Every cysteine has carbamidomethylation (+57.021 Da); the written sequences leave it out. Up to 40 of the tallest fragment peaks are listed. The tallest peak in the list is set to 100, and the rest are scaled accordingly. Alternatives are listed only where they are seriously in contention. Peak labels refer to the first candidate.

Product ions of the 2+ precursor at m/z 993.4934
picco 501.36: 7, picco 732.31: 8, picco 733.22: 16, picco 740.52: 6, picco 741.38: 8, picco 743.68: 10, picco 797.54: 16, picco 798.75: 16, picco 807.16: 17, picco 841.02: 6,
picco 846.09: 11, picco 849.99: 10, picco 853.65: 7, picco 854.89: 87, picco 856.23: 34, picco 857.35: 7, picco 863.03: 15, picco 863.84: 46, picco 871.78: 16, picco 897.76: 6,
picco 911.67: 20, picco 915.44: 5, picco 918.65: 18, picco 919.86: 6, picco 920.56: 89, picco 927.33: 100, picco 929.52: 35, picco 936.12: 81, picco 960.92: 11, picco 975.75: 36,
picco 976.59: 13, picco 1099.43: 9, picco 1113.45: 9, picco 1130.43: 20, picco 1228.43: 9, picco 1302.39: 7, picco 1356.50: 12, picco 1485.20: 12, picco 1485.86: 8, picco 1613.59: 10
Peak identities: {"y4": 501.36, "y6-H2O": 740.52, "b6 or y6-NH3": 741.38, "b13²⁺": 807.16, "b7": 856.23, "b7 isotope": 857.35, "y14-H2O²⁺": 863.03, "b14²⁺": 863.84, "y14²⁺": 871.78, "b15²⁺": 920.56, "y15²⁺": 936.12, "b9": 1099.43, "y9-NH3": 1113.45, "y9": 1130.43, "b10": 1228.43, "y11": 1302.39, "b11": 1356.50, "b13": 1613.59}
Call: DQHFRGDNEEQEKLLK (confidence 0.99)
Monoisotopic mass: 1984.9603 Da
Precursor mass error: +6.0 ppm
Matched intensity: 47%
Backbone bonds with an ion: 11 of 15
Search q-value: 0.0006
Measured neutral mass: 1984.972 Da
Order taken from the database: H3-R5, G6-D7, N8-E9

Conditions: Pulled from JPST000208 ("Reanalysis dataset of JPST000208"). Organism: Homo sapiens. Digestion of the proteins employed trypsin. The instrument in this experiment was LTQ Orbitrap Velos. Low-resolution MS/MS; allow 0.5 m/z on fragment masses.